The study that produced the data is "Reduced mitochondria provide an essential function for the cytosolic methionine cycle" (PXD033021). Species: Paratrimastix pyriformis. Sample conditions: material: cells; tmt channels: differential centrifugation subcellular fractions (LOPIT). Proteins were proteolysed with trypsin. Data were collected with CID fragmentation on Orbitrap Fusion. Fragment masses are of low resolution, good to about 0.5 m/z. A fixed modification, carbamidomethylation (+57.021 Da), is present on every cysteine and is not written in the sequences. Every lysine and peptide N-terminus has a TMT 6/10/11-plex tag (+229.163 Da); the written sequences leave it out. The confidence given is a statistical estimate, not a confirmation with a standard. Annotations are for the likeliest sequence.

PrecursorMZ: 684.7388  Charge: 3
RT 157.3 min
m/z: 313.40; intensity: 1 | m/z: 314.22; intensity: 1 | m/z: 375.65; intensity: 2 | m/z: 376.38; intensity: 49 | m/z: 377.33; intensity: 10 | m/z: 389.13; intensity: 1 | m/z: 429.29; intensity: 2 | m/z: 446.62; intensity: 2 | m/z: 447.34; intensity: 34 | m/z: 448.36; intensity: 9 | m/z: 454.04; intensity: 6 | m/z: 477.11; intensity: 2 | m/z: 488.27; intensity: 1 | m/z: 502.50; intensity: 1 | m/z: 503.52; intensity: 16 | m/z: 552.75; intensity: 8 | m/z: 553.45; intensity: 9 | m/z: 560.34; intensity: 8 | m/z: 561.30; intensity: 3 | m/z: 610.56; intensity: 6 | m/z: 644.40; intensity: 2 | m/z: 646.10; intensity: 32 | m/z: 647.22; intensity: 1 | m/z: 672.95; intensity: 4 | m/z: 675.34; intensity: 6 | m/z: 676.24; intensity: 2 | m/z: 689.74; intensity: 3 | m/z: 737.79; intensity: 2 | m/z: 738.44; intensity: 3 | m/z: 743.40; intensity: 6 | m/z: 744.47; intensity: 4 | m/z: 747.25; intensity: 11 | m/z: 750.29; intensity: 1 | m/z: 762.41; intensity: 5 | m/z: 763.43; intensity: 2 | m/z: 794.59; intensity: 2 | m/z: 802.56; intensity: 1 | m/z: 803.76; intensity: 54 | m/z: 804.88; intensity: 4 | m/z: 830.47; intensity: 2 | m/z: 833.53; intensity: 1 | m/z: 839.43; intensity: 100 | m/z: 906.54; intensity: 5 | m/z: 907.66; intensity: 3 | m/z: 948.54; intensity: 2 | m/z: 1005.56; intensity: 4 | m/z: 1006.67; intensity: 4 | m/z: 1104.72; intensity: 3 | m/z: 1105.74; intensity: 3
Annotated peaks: 376.38: y1, 447.34: y2, 560.34: y3, 675.34: y4, 762.41: y5, 644.40: b4, 743.40: b5, 906.54: b6, 1005.56: b7, 503.52: b7++, 1104.72: b8, 552.75: b8++, 610.56: b9++, 646.10: b10++, 747.25: b12++, 803.76: b13++, 839.43: b14++, 377.33: y1 isotope, 448.36: y2 isotope, 561.30: y3 isotope, 676.24: y4 isotope, 763.43: y5 isotope, 907.66: b6 isotope, 1105.74: b8 isotope
Best match: TSLIVYVVDASDLAK
P(correct): 99%
Modifications: only the fixed ones
Theoretical neutral mass: 2051.1920 Da
Precursor mass error: +1.3 ppm
Bonds covered: 11 of 14
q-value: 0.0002
Protein match: Tubulin binding cofactor C (PAPYR_293, A0ABQ8UVC7)
Position in protein: 391-405
Taxon: Paratrimastix pyriformis
Precursor neutral mass: 2051.195 Da
Order taken from the database: T1-I4